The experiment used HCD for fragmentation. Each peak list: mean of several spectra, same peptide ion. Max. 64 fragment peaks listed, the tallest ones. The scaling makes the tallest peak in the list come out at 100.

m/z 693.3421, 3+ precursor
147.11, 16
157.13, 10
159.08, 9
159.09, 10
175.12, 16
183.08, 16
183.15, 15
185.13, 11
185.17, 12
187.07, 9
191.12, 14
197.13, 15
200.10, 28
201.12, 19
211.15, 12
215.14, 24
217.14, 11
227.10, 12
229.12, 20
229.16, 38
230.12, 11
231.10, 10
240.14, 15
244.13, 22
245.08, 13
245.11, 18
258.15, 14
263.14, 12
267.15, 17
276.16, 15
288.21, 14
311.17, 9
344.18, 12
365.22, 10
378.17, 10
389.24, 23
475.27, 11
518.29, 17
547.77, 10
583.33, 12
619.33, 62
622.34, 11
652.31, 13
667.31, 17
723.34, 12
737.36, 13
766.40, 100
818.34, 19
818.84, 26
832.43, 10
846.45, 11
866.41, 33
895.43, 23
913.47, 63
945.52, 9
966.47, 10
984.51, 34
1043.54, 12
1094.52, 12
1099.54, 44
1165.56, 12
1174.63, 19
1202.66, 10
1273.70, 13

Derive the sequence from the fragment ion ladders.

Neutral mass 2077.004 Da (precursor m/z 693.3421, 3+).

From a start of water plus a proton (19.018), the y ions read from the C-terminal end:
y1 147.11: +128.09 = K
y2 276.16: +129.05 = E
y3 389.24: +113.08 = L/I
y4 518.29: +129.05 = E
y5 619.33: +101.04 = T
y6 766.40: +147.07 = F
y7 913.47: +147.07 = F
y8 984.51: +71.04 = A
y9 1099.54: +115.03 = D
From the last y ion to the intact peptide (MH+): 978.47 = a gap, not read here

b series, read from the N-terminus, beginning at a proton (1.007):
b2 200.10: +199.09 = tentatively A + Q, order unknown
b4 475.27: +275.17 = tentatively F + K, order unknown
b5 622.34: +147.07 = F
b6 737.36: +115.02 = D
b7 866.41: +129.05 = E
b9 1094.52: +228.11 = tentatively D + L/I, or E + V, or M + P, order unknown
b10 1165.56: +71.04 = A

Across the two ladders, b 866.41 to the complement of y 1099.54: 113.07 = L/I

Together the steps give <199.09><275.17>FDELDAFFTELEK, with each open stretch written as its mass. Mass does not tell L from I, so L stands for either.

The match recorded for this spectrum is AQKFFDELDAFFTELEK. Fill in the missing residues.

- AQ: calculated 199.096, observed 199.09
- KF: calculated 275.163, observed 275.17
Peptide mass: 2077.004 Da (calculated).

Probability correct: 99%
Fragment ions:
m/z 147.11: y1
m/z 159.08: int. DA-CO
m/z 183.08: b2-NH3
m/z 187.07: int. DA
m/z 200.10: b2
m/z 201.12: int. LD-CO
m/z 229.12: int. LD
m/z 231.10: int. TE
m/z 245.08: int. DE
m/z 258.15: y2-H2O
m/z 276.16: y2
m/z 311.17: b3-NH3
m/z 344.18: int. TEL
m/z 378.17: int. FTE
m/z 389.24: y3
m/z 475.27: b4
m/z 518.29: y4
m/z 547.77: b9(2+)
m/z 619.33: y5
m/z 622.34: b5
m/z 737.36: b6
m/z 766.40: y6
m/z 866.41: b7
m/z 913.47: y7
m/z 966.47: b16(2+)
m/z 984.51: y8
m/z 1094.52: b9
m/z 1099.54: y9
m/z 1165.56: b10